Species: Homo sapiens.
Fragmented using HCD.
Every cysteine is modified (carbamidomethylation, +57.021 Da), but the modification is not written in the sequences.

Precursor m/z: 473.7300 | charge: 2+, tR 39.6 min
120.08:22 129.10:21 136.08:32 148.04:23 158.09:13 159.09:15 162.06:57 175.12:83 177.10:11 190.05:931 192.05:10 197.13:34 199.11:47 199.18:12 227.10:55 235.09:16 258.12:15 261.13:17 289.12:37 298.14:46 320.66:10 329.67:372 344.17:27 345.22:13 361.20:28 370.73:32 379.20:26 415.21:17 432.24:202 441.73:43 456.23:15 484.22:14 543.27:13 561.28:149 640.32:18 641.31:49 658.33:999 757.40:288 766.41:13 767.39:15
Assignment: [Acetyl]-M[Oxidation]VPEAWR (0.99)
Molecular formula: C42H63N11O12S; Monoisotopic mass: 945.4378 Da; Mass error: +8.0 ppm; Intensity explained: 94%; Backbone bonds with an ion: 6 of 6; Neutral mass: 945.445 Da; Order taken from the database: none
Ions assigned: y1 +R = 175.12, y2 +W = 361.20, y3 +A = 432.24, y4 +E = 561.28, y5 +P = 658.33, y5++ = 329.67, y6 +V = 757.40, y6++ = 379.20, b1 +[Acetyl]-M[Oxidation] = 190.05, b2 +V = 289.12, y1-NH3 = 158.09, y2-NH3 = 344.17, y3-NH3 = 415.21, y4-H2O = 543.27, y5-H2O = 640.32, y5-NH3 = 641.31, y5-H2O++ = 320.66, a1 = 162.06, a2 = 261.13, precursor-CH4SO++ = 441.73, internal VP = 197.13, internal PE-CO = 199.11, internal PE = 227.10, internal AW = 258.12, internal PEA = 298.14, internal PEAW = 484.22, imm. W = 159.09